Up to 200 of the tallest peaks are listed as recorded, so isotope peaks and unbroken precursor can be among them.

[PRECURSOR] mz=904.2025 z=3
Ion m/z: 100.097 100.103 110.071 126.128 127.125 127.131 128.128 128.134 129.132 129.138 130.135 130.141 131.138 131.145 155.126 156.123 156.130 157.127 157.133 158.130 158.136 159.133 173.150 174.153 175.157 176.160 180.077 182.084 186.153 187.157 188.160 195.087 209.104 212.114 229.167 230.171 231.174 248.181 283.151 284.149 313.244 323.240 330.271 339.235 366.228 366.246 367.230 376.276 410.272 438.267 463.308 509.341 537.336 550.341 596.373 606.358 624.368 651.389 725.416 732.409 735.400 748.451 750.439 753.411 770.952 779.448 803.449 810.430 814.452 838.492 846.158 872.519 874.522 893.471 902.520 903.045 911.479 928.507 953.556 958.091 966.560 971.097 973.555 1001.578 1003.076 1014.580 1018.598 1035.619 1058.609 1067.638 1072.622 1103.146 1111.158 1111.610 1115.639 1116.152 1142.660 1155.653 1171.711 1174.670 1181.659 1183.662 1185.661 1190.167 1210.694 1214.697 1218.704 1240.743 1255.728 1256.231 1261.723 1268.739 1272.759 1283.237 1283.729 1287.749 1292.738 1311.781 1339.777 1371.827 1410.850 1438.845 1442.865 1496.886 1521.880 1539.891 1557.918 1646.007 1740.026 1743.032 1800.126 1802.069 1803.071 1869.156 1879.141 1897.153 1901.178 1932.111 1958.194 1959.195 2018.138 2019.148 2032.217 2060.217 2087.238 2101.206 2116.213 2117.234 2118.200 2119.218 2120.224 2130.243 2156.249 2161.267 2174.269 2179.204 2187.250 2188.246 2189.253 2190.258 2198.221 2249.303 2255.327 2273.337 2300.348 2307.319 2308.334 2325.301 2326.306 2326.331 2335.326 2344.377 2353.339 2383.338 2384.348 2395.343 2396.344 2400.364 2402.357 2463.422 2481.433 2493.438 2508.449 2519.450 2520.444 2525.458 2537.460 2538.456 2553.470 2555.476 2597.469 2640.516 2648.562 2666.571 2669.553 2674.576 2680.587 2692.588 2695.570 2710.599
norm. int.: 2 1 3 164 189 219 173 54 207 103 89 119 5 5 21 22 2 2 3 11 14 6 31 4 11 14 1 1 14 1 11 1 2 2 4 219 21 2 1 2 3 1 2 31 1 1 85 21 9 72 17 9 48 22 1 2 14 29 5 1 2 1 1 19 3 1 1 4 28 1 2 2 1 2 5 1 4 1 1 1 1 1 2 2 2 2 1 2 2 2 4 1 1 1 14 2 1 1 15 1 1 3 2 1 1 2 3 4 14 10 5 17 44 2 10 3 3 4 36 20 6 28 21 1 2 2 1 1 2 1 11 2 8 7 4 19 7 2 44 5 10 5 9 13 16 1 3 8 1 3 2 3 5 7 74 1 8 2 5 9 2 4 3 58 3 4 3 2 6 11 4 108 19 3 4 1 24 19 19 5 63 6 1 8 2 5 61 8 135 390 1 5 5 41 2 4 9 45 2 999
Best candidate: (+229.16)-HAVSEGTK(+229.16)AVTK(+229.16)YTSSK(+229.16) [99%]
Modifications: a TMT 6/10/11-plex tag on the N-terminus, a TMT 6/10/11-plex tag on K8, a TMT 6/10/11-plex tag on K12 and a TMT 6/10/11-plex tag on K17
Chemical formula: C109[13C]16H208N26[15N]4O35
Monoisotopic mass: 2709.5837 Da
Error: +0.7 ppm
Precursor neutral mass: 2709.586 Da
Annotation: 376.276 (y1), 463.308 (y2), 550.341 (y3), 651.389 (y4), 814.452 (y5), 1171.711 (y6), 1272.759 (y7), 1371.827 (y8), 1442.865 (y9), 1800.126 (y10), 1901.178 (y11), 1958.194 (y12), 2087.238 (y13), 2174.269 (y14), 2273.337 (y15), 2344.377 (y16), 367.230 (b1), 438.267 (b2), 537.336 (b3), 624.368 (b4), 753.411 (b5), 810.430 (b6), 911.479 (b7), 1268.739 (b8), 1339.777 (b9), 1438.845 (b10), 1539.891 (b11), 1897.153 (b12), 2060.217 (b13), 2161.267 (b14), 2335.326 (b16), 1255.728 (y7-17), 2156.249 (y14-18), 2255.327 (y15-18), 606.358 (b4-18), 735.400 (b5-18), 893.471 (b7-18), 1521.880 (b11-18), 1879.141 (b12-18), 1072.622 (b14-17^2+), 1115.639 (b15-18^2+), 339.235 (a1), 410.272 (a2), 509.341 (a3), 596.373 (a4), 725.416 (a5), 1240.743 (a8), 1311.781 (a9), 1410.850 (a10), 1869.156 (a12), 2032.217 (a13), 2307.319 (a16), 2710.599 (parent), 110.071 (immonium H), 230.171 (intact tag), 126.128 (reporter ion), 127.125 (reporter ion), 127.131 (reporter ion), 128.128 (reporter ion), 128.134 (reporter ion), 129.132 (reporter ion), 129.138 (reporter ion), 130.135 (reporter ion), 130.141 (reporter ion), 131.138 (reporter ion), 131.145 (reporter ion), 231.174 (intact tag 13C), 1959.195 (y12 13C), 2308.334 (a16 13C)

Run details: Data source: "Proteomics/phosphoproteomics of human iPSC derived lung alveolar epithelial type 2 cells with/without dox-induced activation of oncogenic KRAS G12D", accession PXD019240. Sample origin: Homo sapiens. Recorded for this sample: strain: iPSC line with NKX2-1 GFP and SFTPC tdTomato reporters; material: iPSC-derived alveolar epithelial type 2 cells; genotype: doxycycline-inducible KRAS G12D in AAVS1; extract: whole proteome; tmt mix: doxycycline vs vehicle. Protein cleavage by trypsin. The measurements were made on Q Exactive HF-X. Fragment peaks have been charge-reduced to 1+ wherever their charge could be determined.